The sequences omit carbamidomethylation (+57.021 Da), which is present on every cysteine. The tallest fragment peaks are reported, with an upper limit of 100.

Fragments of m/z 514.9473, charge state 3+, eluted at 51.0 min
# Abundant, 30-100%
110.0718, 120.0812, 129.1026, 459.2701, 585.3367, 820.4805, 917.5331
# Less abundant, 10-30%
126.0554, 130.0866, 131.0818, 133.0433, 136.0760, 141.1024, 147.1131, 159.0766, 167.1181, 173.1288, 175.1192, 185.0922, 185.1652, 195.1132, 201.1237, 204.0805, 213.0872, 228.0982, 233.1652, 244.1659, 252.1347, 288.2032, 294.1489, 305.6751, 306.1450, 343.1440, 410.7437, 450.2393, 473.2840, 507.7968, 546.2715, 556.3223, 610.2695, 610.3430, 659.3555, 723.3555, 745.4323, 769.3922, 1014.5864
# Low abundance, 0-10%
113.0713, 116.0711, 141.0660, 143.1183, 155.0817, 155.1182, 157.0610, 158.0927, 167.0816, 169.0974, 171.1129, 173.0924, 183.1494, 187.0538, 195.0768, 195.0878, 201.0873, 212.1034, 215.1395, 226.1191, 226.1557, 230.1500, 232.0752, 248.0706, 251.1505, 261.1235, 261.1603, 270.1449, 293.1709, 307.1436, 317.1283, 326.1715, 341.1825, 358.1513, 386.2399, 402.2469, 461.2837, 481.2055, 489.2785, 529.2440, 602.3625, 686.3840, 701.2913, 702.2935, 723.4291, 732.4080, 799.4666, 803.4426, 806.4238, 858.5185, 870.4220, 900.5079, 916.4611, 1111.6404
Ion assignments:
175.1192,y1
402.2469,y3
473.2840,y4
610.3430,y5
305.6751,y5^2
723.4291,y6
820.4805,y7
410.7437,y7^2
917.5331,y8
459.2701,y8^2
1014.5864,y9
507.7968,y9^2
1111.6404,y10
556.3223,y10^2
201.1237,b2
529.2440,b5
723.3555,b7
158.0927,y1-17
900.5079,y8-17
343.1440,b3-18
173.1288,a2
110.0718,imm H
133.0433,imm C(cam)
Top candidate: LSCAPPPPIHAINR (almost certain, 99%)
Modifications: only the fixed ones
Molecular formula: C68H111N21O18S
Monoisotopic mass: 1541.8137 Da
Precursor mass error: +4.1 ppm
Backbone bonds with an ion: 10 of 13
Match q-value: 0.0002
Protein match: Solute carrier family 23 member 2 (Slc23a2, Q9EPR4)
Protein positions: 402-415
Precursor neutral mass: 1541.820 Da
Residues whose order the peaks leave open: L1-S2, C3-A4, I12-N13

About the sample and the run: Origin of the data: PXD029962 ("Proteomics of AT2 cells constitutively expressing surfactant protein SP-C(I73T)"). The sample under study is from Mus musculus. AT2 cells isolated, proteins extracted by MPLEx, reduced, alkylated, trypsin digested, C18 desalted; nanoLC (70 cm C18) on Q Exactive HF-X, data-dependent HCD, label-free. Recorded for this sample: strain: C57BL/6J; material: isolated lung alveolar type 2 cells; genotype: wild type (WT/CreERT). Digestion was done with trypsin. MS/MS fragmentation: HCD.